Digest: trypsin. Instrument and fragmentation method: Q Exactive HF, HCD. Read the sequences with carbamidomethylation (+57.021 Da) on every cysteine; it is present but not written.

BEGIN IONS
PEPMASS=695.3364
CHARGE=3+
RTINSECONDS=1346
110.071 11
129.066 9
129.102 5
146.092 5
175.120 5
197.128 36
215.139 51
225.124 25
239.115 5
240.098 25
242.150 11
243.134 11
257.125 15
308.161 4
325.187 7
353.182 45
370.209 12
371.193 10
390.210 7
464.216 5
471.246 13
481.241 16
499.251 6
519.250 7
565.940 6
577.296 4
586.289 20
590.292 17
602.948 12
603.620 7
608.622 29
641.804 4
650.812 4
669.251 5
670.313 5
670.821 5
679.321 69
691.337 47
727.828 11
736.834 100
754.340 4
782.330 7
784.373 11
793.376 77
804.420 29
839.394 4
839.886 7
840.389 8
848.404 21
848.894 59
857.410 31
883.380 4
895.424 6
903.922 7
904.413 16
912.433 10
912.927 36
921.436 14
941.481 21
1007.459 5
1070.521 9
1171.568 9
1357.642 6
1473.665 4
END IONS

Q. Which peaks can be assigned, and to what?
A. 175.120 = y1 +R | 390.210 = y3 +QS | 519.250 = y4 +E | 590.292 = y5 +A | 691.337 = y6 +T | 804.420 = y7 +L | 941.481 = y8 +H | 471.246 = y8 2+ | 1070.521 = y9 +E | 1171.568 = y10 +T | 586.289 = y10 2+ | 650.812 = y11 2+ +E | 1357.642 = y12 +G | 679.321 = y12 2+ | 736.834 = y13 2+ +D | 793.376 = y14 2+ +L | 857.410 = y15 2+ +Q | 921.436 = y16 2+ +Q | 243.134 = b2 +EL | 371.193 = b3 +Q | 499.251 = b4 +Q | 641.804 = y11-H2O 2+ | 670.313 = y12-H2O 2+ | 727.828 = y13-H2O 2+ | 848.404 = y15-H2O 2+ | 848.894 = y15-NH3 2+ | 912.433 = y16-H2O 2+ | 912.927 = y16-NH3 2+ | 225.124 = b2-H2O | 353.182 = b3-H2O | 481.241 = b4-H2O | 895.424 = b8-H2O | 215.139 = a2 | 242.150 = int LQ | 257.125 = int QQ | 370.209 = int LQQ | 110.071 = imm. H

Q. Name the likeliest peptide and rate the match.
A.
#1 ELQQLDGETEHLTAEQSR (0.99)

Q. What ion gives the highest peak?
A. The peak at m/z 736.834 is the ion y13 2+, which here means the last 13 residues (DGETEHLTAEQSR), charge 2+.

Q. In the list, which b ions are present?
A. b2, b3 and b4.